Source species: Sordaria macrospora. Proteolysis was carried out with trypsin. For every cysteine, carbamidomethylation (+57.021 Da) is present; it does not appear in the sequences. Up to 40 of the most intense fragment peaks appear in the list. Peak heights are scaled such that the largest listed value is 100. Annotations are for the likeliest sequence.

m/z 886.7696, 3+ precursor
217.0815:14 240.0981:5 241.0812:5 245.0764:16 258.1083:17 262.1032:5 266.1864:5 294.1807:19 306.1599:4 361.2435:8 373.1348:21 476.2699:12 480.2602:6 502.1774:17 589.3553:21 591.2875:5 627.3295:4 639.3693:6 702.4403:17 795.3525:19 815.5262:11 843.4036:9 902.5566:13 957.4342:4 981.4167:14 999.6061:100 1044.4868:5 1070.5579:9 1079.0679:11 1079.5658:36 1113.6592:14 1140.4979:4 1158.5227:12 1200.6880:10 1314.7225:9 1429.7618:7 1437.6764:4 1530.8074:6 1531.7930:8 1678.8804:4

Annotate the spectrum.
y3 361.2435
y4 476.2699
y5 589.3553
y6 702.4403
y7 815.5262
y8 902.5566
y9 999.6061
y10 1113.6592
y11 1200.6880
y12 1314.7225
y13 1429.7618
y14 1530.8074
y19++ 1079.0679
b2 245.0764
b3 373.1348
b4 502.1774
b7 795.3525
b8 981.4167
y19-NH3++ 1070.5579
a2 217.0815
internal EQ-H2O 240.0981
internal EQ 258.1083
internal PPV 294.1807
internal PPVW 480.2602
internal PPVWF 627.3295
internal PSLILD 639.3693

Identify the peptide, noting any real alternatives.
DEQEPPVWFTDNSNPSLILDTIK
Probability: 99%
Close rivals: none in contention

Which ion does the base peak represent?
Ion: y9. m/z: 999.6061. Corresponds to the last 9 residues (PSLILDTIK), charge 1+.

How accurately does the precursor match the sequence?
From the calculated m/z, 886.7693, an error of +0.3 ppm follows.

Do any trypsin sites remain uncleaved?
No missed sites.